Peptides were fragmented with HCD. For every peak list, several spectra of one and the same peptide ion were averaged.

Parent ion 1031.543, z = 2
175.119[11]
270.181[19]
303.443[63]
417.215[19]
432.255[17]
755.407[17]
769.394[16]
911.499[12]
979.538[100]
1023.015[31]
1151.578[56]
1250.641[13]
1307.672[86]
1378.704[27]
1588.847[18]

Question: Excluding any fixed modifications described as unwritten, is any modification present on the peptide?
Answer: Yep: oxidation on M4 and oxidation to kynurenine on W16.

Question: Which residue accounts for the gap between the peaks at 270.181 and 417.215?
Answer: The residue matching the gap of 147.034 is methionine (M) with oxidation, residue mass 147.035.

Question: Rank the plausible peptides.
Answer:
  VGLM(+15.99)GPLAGVGDPIFW(+3.99)GTVR - 99%

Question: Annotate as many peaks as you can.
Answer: 979.538 y8, 1307.672 y12, 1151.578 y10, 1023.015 precursor-NH3 2+, 1378.704 y13, 270.181 b3, 417.215 b4, 1588.847 y15, 755.407 b8, 432.255 y4, 769.394 y6, 1250.641 y11, 911.499 b10, 175.119 y1

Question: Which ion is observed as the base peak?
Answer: m/z 979.538 corresponds to y8, i.e. the last 8 residues (PIFWGTVR), charge 1+.

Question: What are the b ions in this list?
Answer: b3, b4, b8 and b10.

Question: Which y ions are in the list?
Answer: y1, y4, y6, y8, y10, y11, y12, y13 and y15.